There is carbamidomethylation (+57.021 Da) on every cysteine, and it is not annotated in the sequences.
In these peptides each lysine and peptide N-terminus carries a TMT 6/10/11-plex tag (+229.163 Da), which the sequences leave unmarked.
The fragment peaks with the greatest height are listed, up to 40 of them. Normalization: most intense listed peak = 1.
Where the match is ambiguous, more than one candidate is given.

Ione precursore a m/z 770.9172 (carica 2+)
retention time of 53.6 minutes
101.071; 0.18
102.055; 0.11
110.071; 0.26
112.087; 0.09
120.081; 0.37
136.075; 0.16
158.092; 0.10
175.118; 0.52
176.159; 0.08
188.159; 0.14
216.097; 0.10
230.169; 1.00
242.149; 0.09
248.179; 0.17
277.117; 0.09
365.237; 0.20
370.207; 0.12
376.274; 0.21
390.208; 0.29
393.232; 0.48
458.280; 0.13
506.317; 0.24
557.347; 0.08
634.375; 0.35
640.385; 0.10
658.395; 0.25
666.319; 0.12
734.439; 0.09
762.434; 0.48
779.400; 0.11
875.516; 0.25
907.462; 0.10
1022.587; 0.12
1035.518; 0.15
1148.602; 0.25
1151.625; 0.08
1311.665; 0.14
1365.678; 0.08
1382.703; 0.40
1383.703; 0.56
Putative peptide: YLQQIFESQR
Confidence: very high, 99%
Alternatives: -
Modifications: only the fixed ones | Matched intensity: 71% | Bonds covered: 8 of 9 | Species: Homo sapiens | Observed mass: 1539.820 Da | Residues whose order the peaks leave open: S8-Q9
Ion assignments: y1 = 175.118 | y3 = 390.208 | y5 = 666.319 | y6 = 779.400 | y7 = 907.462 | y8 = 1035.518 | y9 = 1148.602 | b1 = 393.232 | b2 = 506.317 | b3 = 634.375 | b4 = 762.434 | b5 = 875.516 | b6 = 1022.587 | b7 = 1151.625 | y1-NH3 = 158.092 | a1 = 365.237 | a4 = 734.439 | internal SQ = 216.097 | internal LQ = 242.149 | internal FE = 277.117 | internal LQQ = 370.207 | imm. Q = 101.071 | imm. E = 102.055 | imm. R-NH3 = 112.087 | imm. F = 120.081 | imm. Y = 136.075 | tag ion = 230.169

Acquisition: Sampled organism(s): Homo sapiens. The sample: strain: A549; material: cells; time: 3 days after transfection; medium: DMEM with 10% fetal calf serum; mixed conditions: siControl and siKMT9alpha knock-down, 4 replicates each. The digesting enzyme was trypsin. The peptide ions were fragmented by HCD; the mass spectrometer was Q Exactive.